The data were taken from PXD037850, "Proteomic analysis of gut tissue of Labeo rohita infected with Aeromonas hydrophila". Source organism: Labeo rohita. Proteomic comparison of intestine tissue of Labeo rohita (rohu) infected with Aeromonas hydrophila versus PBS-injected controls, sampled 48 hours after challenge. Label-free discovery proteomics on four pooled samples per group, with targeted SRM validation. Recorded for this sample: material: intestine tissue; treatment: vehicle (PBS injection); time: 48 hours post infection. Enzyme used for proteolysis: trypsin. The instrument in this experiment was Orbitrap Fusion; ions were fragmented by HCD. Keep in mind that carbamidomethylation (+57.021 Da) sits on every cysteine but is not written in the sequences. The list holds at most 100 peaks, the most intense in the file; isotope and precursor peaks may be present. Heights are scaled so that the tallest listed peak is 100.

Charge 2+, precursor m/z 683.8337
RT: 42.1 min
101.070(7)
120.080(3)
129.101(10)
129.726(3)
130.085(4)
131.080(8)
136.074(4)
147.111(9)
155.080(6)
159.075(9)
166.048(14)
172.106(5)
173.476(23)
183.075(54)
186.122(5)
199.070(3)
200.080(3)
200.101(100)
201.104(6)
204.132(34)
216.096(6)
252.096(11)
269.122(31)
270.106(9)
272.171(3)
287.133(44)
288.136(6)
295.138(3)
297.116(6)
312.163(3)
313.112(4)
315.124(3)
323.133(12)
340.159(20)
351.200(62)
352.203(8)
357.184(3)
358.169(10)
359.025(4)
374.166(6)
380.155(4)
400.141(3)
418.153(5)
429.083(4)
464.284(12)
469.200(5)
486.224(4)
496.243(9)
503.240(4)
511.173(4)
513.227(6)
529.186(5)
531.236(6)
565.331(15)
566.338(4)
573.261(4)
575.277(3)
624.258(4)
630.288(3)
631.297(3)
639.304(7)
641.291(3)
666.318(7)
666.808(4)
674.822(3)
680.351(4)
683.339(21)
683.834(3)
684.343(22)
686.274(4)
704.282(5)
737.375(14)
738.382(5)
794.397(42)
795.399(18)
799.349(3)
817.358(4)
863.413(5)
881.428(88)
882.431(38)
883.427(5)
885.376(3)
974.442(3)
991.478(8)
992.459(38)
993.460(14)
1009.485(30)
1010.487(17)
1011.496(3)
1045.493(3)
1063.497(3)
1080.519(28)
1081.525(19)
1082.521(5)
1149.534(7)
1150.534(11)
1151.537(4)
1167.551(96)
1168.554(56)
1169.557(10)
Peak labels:
- y1 +K, 147.11
- y2 +G, 204.13
- y3 +F, 351.20
- y4 +I, 464.28
- y5 +T, 565.33
- y6 +D, 680.35
- y7 +G, 737.38
- y8 +G, 794.40
- y9 +S, 881.43
- y10 +Q, 1009.49
- y11 +A, 1080.52
- y12 +S, 1167.55
- b2 +AQ, 200.10
- b3 +S, 287.13
- b4 +A, 358.17
- b5 +Q, 486.22
- b6 +S, 573.26
- y1-H2O, 129.10
- y1-NH3, 130.09
- y2-H2O, 186.12
- y9-H2O, 863.41
- y10-H2O, 991.48
- y10-NH3, 992.46
- y10-H2O++, 496.24
- y11-NH3, 1063.50
- y12-H2O, 1149.53
- y12-NH3, 1150.53
- y12-H2O++, 575.28
- y13-H2O++, 639.30
- b2-NH3, 183.08
- b3-H2O, 269.12
- b3-NH3, 270.11
- b4-H2O, 340.16
- b5-NH3, 469.20
- a2, 172.11
- prec-H2O++, 674.82
- int SA-CO, 131.08
- int SA, 159.08
- int QS, 216.10
- int SAQS, 374.17
- imm Q, 101.07
- imm F, 120.08
- b2 M+1, 201.10
- b3 M+1, 288.14
- y3 M+1, 352.20
- y5 M+1, 566.34
- y7 M+1, 738.38
- y8 M+1, 795.40
- y9 M+1, 882.43
- y9 M+2, 883.43
- y10-NH3 M+1, 993.46
- y10 M+1, 1010.49
- y10 M+2, 1011.50
- y11 M+1, 1081.53
- y11 M+2, 1082.52
- y12-NH3 M+1, 1151.54
- y12 M+1, 1168.55
- y12 M+2, 1169.56
Possible peptides: {"AQSAQSGGDTIFGK": "99%"}
Mods: none | Precursor mass error: +0.3 ppm | Share of listed intensity explained: 82% | Bonds covered: 12 of 13 | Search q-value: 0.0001 | Measured neutral mass: 1365.653 Da